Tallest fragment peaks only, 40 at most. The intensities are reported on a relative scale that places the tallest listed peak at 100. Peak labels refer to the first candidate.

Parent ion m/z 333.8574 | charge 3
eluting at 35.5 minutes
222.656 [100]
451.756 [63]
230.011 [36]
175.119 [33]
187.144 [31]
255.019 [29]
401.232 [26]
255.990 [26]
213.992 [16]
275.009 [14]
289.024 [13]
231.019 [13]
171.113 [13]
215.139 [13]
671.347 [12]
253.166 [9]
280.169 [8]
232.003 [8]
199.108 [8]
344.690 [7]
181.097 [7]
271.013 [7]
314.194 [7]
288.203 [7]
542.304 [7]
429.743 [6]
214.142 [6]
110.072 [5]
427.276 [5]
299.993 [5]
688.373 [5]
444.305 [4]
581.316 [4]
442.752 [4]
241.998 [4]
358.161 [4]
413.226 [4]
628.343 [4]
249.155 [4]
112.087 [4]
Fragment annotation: 112.09 (immonium R-NH3) | 171.11 (a2) | 175.12 (y1) | 181.10 (b2-H2O) | 187.14 (internal TL-CO) | 199.11 (b2) | 214.14 (y3-NH3++) | 215.14 (internal TL) | 222.66 (y3++) | 280.17 (y4++) | 314.19 (y2-NH3) | 344.69 (y5++) | 358.16 (internal LED) | 401.23 (y6++) | 413.23 (b7++) | 427.28 (y3-NH3) | 442.75 (y7-H2O++) | 444.31 (y3) | 451.76 (y7++) | 542.30 (y4-NH3) | 671.35 (y5-NH3) | 688.37 (y5)
Proposed peptide: PTLEDIRR (99%)
Modifications: none; Matched intensity: 64%; Species: Homo sapiens; Residues the ladder does not order: I6-R7

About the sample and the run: The biological source of the sample is Homo sapiens. MS/MS fragmentation: HCD.